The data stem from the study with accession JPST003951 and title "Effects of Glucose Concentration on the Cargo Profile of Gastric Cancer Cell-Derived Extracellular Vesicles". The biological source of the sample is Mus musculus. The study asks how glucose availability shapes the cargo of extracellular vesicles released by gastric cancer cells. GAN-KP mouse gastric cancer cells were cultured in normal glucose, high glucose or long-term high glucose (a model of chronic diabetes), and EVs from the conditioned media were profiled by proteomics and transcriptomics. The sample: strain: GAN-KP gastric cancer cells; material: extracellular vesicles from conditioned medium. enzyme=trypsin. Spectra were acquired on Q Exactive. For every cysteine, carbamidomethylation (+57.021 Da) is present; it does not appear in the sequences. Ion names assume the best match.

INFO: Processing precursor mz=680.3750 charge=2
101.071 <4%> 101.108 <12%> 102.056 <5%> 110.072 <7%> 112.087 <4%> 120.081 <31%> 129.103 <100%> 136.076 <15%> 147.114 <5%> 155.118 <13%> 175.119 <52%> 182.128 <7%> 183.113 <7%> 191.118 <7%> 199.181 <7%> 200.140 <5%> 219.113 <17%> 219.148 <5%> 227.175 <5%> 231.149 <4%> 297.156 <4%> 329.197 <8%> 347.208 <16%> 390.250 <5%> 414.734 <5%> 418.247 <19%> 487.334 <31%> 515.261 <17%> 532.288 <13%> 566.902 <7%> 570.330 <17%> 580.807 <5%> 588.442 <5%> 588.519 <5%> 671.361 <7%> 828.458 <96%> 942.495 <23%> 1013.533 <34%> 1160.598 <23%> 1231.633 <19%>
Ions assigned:
* 175.119 = y1 +R
* 487.334 = y4 +ALK
* 828.458 = y7 +PED
* 414.734 = y7^2
* 942.495 = y8 +N
* 1013.533 = y9 +A
* 1160.598 = y10 +F
* 580.807 = y10^2
* 1231.633 = y11 +A
* 200.140 = b2 +KA
* 347.208 = b3 +F
* 418.247 = b4 +A
* 532.288 = b5 +N
* 182.128 = b2-H2O
* 183.113 = b2-NH3
* 329.197 = b3-H2O
* 515.261 = b5-NH3
* 101.108 = a1
* 390.250 = a4
* 671.361 = p-H2O^2
* 191.118 = AF-CO internal
* 219.113 = AF internal
* 102.056 = imm(E)
* 112.087 = imm(R-NH3)
* 120.081 = imm(F)
Best match: KAFANPEDALKR - 0.99
Molecular formula: C60H98N18O18 | Calculated monoisotopic mass: 1358.7306 Da | Bond coverage: 7 of 11 | Source protein: Prostaglandin E synthase (Ptges, Q9JM51) | Residues: 43-54 | Taxon: Mus musculus | Order not shown by the fragments: P6-D8, A9-K11